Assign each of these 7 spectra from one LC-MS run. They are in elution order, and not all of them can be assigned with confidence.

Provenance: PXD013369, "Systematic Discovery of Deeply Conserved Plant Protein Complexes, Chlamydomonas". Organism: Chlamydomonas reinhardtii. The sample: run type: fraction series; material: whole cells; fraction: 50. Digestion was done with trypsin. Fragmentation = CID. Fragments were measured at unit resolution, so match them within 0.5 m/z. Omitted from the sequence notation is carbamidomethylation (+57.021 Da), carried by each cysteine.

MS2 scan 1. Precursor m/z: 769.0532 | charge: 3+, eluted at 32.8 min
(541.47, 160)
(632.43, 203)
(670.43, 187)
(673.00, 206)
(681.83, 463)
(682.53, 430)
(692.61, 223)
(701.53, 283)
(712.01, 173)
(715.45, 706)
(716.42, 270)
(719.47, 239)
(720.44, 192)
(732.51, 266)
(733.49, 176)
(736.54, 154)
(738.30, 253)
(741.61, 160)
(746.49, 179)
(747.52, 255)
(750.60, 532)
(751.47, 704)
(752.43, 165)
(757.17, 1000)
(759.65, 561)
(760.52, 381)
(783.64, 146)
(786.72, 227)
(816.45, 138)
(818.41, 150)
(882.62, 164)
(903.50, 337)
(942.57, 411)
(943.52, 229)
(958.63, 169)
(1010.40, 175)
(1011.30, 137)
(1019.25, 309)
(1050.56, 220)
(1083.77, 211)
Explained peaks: y6 at 715.45, y7 +T at 816.45, y8 +S at 903.50, y9 +M(+15.99) at 1050.56, y12(2+) +PSQ at 681.83, y13(2+) +T at 732.51, y16(2+) +EGN at 882.62, b5 at 541.47, b6 +E at 670.43, b9 +GNT at 942.57, b13(2+) at 701.53, b13-18(2+) at 692.61, y6 isotope at 716.42, b9 isotope at 943.52
What it could be:
  KSVLLEGNTPSQM(+15.99)STPNLDEK picked at isotope +1, 90%
Measured neutral mass: 2304.138 Da (M+1 peak)

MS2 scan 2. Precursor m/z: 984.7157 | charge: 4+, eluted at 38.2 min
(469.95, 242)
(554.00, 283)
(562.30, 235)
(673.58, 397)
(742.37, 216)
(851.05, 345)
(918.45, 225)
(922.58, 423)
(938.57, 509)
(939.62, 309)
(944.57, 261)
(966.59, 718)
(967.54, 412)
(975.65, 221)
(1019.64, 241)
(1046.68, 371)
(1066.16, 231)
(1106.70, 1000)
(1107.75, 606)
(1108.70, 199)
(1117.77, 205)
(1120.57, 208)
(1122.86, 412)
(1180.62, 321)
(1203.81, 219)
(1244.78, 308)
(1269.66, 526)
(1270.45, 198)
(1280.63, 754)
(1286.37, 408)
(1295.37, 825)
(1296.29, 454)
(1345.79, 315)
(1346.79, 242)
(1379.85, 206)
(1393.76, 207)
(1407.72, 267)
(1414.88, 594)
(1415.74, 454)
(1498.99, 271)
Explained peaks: y7 at 742.37, y9 +PV at 938.57, y9(2+) at 469.95, y11 +PA at 1106.70, y11(2+) at 554.00, y14 +PAA at 1345.79, y14(2+) at 673.58, y22(2+) at 1117.77, y24(2+) +GD at 1203.81, y37(3+) at 1269.66, b16(2+) at 851.05, b20(2+) at 1066.16, b21(2+) +L at 1122.86, b23(2+) +DE at 1244.78, b24(2+) +T at 1295.37, b27(2+) +PAA at 1414.88, b29(2+) +PA at 1498.99, b9-17 at 918.45, y9 isotope at 939.62, y11 isotope at 1107.75, y14 isotope at 1346.79
What it could be:
  KNAGRPPVDADYDEGDADDELDETPAAPAPVAEAAKPR picked at isotope +2, 65%
  KN(+0.98)AGRPPVDADYDEGDADDELDETPAAPAPVAEAAKPR picked at isotope +1, 25%
Either deamidation, or the instrument picked a heavier isotope.
Species: Chlamydomonas reinhardtii; Measured neutral mass: 3934.834 Da (M+2 peak)

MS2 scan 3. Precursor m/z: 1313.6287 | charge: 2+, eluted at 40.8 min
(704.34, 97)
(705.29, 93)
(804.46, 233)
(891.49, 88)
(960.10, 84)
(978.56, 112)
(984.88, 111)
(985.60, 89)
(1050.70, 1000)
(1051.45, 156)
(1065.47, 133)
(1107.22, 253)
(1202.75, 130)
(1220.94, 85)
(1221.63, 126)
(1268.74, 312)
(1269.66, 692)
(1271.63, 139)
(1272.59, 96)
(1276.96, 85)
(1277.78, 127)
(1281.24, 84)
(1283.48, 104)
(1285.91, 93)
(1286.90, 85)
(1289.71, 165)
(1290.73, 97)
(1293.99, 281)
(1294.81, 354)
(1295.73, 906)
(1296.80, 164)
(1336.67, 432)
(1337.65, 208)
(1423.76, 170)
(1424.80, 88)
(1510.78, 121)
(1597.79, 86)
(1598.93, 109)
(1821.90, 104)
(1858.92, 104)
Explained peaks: y8 at 804.46, y9 +S at 891.49, y10 +S at 978.56, y11 +S at 1065.47, y14 +PSS at 1336.67, y15 +S at 1423.76, y16 +S at 1510.78, y17 +S at 1597.79, y20 +SSS at 1858.92, y23(2+) +PGS at 1050.70, y24(2+) +I at 1107.22, b13 at 1202.75, b14 +S at 1289.71, b20 at 1821.90, b14-18 at 1271.63, b14-18 isotope at 1272.59, b14 isotope at 1290.73, y14 isotope at 1337.65, y15 isotope at 1424.80
What it could be:
  IAVEIPGSSSSSSSPSSSSSPSSSSALR picked at isotope +1, 90%
Species: Chlamydomonas reinhardtii; Measured neutral mass: 2625.243 Da (M+1 peak)

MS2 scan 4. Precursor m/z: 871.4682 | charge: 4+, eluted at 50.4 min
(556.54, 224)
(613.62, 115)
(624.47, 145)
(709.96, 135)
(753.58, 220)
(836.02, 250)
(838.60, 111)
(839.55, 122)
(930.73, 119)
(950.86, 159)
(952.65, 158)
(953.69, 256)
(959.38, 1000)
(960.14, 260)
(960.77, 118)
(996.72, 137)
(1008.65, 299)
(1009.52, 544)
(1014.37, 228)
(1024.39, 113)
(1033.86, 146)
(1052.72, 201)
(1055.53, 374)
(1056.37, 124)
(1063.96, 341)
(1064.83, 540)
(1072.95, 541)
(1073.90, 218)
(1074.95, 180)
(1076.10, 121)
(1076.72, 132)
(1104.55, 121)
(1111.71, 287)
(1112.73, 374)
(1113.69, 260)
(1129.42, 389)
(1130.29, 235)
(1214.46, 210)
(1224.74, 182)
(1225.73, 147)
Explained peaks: y5 at 624.47, y9 at 1104.55, y15(2+) at 930.73, y16(2+) +G at 959.38, y17(2+) +V at 1008.65, y18(2+) +Q at 1072.95, y19(2+) +I at 1129.42, y21(2+) +GL at 1214.46, b13 at 1111.71, b13(2+) at 556.54, b14 +L at 1224.74, b22(2+) at 1063.96, b32(3+) at 1112.73, b14 isotope at 1225.73
What it could be:
  AALADGKATLAAGLIQVGTLKYHLHEVDEAYNK picked at isotope +2, 90%
Species: Chlamydomonas reinhardtii; Measured neutral mass: 3481.844 Da (M+2 peak)

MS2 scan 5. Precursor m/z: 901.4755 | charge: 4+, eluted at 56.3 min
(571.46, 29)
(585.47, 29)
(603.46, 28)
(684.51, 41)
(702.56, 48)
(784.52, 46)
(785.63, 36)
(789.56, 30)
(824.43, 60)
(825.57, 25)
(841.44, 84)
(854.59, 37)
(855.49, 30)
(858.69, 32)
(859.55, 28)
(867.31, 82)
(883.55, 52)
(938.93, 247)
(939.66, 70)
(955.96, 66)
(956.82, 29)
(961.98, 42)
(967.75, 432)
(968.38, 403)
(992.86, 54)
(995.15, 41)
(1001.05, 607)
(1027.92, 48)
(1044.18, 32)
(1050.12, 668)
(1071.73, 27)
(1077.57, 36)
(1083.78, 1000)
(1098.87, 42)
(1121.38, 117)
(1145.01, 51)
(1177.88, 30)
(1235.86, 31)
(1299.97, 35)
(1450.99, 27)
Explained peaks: y8 at 939.66, y17(2+) at 992.86, y19(2+) +VL at 1098.87, y21(2+) +SA at 1177.88, y23(2+) +ED at 1299.97, y25(3+) +SQ at 938.93, y26(2+) +S at 1450.99, y26(3+) at 967.75, y30(3+) at 1121.38, b6 at 603.46, b7 +V at 702.56, b8 +S at 789.56, b17(2+) at 867.31, y14-18(2+) at 841.44, b6-18 at 585.47, b7-18 at 684.51
What it could be:
  GLAITFVSSQEDSAVLNAVQDRFDVDIKPLPEK picked at isotope +1, 85%
Species: Chlamydomonas reinhardtii; Measured neutral mass: 3601.873 Da (M+1 peak)

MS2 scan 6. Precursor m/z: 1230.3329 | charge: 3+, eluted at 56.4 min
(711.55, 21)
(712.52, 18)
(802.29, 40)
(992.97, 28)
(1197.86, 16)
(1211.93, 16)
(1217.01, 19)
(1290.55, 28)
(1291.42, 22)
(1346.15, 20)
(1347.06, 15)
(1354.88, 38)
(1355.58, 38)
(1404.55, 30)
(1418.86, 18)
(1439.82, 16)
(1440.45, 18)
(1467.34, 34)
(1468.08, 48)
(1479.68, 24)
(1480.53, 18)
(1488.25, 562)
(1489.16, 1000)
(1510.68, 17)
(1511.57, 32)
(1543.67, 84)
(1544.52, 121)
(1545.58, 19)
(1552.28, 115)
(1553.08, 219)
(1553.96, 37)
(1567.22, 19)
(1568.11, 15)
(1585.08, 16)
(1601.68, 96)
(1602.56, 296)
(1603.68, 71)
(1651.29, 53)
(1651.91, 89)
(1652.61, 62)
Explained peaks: y15(2+) at 802.29, y28(2+) at 1467.34, b29(2+) at 1511.57
What it could be:
  LLLTLLSPHALAGNQLLLSDPN(+0.98)DLHDGSTFTTGLK picked at isotope +2, 30%
  LLLTLLSPHALAGN(+0.98)QLLLSDPNDLHDGSTFTTGLK picked at isotope +2, 10%
Measured neutral mass: 3687.977 Da (M+2 peak)

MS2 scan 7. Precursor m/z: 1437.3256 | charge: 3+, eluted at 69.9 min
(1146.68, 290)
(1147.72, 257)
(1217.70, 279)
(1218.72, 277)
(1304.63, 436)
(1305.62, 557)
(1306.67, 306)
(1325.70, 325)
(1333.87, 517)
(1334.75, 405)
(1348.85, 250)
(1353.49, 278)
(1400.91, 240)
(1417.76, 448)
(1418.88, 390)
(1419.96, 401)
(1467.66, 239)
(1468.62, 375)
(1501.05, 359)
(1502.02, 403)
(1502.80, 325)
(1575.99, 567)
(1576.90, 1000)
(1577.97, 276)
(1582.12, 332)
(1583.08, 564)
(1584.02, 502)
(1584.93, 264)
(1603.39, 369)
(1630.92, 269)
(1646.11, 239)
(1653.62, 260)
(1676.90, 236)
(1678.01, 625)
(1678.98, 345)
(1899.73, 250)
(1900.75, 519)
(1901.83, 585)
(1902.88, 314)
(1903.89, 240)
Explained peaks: y11 at 1467.66, y15 at 1899.73, y28(2+) at 1582.12, b10 at 1146.68, b11 +A at 1217.70, b13 +SI at 1417.76, b29(2+) at 1583.08, y10 or b12 at 1304.63, b10 isotope at 1147.72, b13 isotope at 1418.88
What it could be:
  KAFETNLQTIASINLDAASTFTASCNAYCDTDFDTFQR picked at isotope +2, 35%
  KAFETNLQTIASINLDAASTFTASCN(+0.98)AYCDTDFDTFQR picked at isotope +1, 15%
  KAFETNLQTIASINLDAASTFTASCNAYCDTDFDTFQ(+0.98)R picked at isotope +1, 5%
Either deamidation, or the instrument picked a heavier isotope.
Measured neutral mass: 4308.955 Da (M+2 peak)